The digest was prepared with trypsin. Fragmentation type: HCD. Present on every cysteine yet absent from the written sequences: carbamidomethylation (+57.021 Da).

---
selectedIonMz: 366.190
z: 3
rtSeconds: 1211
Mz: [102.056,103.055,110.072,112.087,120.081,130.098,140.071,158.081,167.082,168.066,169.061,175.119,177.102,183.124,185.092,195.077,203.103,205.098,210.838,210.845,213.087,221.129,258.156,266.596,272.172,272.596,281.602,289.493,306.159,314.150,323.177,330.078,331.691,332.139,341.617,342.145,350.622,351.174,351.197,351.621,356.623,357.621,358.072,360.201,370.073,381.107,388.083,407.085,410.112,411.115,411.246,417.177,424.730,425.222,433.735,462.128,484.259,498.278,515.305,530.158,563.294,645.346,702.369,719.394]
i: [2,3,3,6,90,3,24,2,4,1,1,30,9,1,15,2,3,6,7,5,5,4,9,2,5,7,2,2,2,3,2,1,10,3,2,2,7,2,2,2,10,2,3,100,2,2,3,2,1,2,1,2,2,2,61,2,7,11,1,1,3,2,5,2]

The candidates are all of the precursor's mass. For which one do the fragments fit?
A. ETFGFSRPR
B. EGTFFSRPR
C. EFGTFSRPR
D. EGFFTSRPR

Answer: A
Matches (b and y ions) = 9 for A, 6 for B, 6 for C and 5 for D.

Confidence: confident, 99%
Ions assigned:
a1 102.056
R-17 immonium 112.087
F immonium 120.081
y1 175.119
internal FG-28 177.102
a2 203.103
internal FG 205.098
b2-18 213.087
y4^2 258.156
y2 272.172
y7^3 289.493
y5-17^2 323.177
y5^2 331.691
y6-18^2 351.197
y6^2 360.201
y3-17 411.246
b4-18 417.177
y7-18^2 424.730
y7-17^2 425.222
y7^2 433.735
y8^2 484.259
y4-17 498.278
y4 515.305
y5-17 645.346
y6-17 702.369
y6 719.394